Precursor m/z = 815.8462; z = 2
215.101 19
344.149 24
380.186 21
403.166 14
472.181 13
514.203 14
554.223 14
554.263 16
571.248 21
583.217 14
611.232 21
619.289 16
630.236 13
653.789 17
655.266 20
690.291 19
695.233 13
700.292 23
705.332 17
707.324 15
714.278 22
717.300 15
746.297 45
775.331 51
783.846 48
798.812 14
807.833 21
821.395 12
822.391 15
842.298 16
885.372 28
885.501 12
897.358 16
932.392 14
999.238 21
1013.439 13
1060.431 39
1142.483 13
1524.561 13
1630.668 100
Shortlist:
1) VDQM(ox)QQNAENYM(ox)K - 0.90
Modified residues: oxidation on M4 and oxidation on M12 | Formula: C65H103N19O26S2 | Calculated monoisotopic mass: 1629.6763 Da | Error: +0.9 ppm | Explained intensity: 37% | Bonds covered: 5 of 12 | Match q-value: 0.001 | Residues whose order the peaks leave open: V1-D2, Q3-Q5, N7-A8, N10-K13
Peaks accounted for: 215.10 = b2; 472.18 = b4-H2O; 554.22 = y4-NH3; 571.25 = y4; 700.29 = y5; 783.85 = prec-CH4SO 2+; 885.37 = y7; 1013.44 = y8; 1060.43 = b9; 1630.67 = prec

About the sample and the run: The digest was prepared with trypsin.